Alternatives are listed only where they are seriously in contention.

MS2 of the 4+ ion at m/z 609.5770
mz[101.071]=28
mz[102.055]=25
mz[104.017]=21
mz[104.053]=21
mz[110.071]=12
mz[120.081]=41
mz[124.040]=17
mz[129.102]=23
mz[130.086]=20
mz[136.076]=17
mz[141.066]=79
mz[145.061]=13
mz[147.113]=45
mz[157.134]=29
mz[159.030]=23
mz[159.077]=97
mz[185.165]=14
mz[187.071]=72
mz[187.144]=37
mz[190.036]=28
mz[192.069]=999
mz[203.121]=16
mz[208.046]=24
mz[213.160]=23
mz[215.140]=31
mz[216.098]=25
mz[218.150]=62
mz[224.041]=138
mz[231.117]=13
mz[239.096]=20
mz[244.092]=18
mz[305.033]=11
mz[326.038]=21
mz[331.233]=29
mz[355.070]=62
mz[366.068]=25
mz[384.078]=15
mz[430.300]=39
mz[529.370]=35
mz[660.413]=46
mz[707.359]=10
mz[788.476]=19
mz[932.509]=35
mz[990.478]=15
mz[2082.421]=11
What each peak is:
159.077  a2
187.071  b2
218.150  y2
660.413  y6
147.113  y1
430.300  y4
529.370  y5
331.233  y3
101.071  imm. Q
216.098  a3
102.055  imm. E
129.102  y1-H2O
104.053  imm. M
130.086  y1-NH3
788.476  y7
244.092  b3
110.071  imm. H
Proposed peptide: GEGPEDLHELVLTLGSQMVVLAK
Estimated confidence: 0.90
Competing matches: none close
Modifications: none | Chemical formula: C107H179N27O35S | Matched intensity: 26% | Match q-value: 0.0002 | Protein match: Pyrimidine-nucleoside phosphorylase (pdp, P39142) | Protein positions: 262-284 | Neutral mass: 2434.279 Da

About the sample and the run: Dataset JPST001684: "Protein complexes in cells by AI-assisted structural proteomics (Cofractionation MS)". Sample organism: Bacillus subtilis subsp. subtilis str. 168. Recorded for this sample: strain: 168. The protease used was trypsin. Note that the instrument was Q Exactive.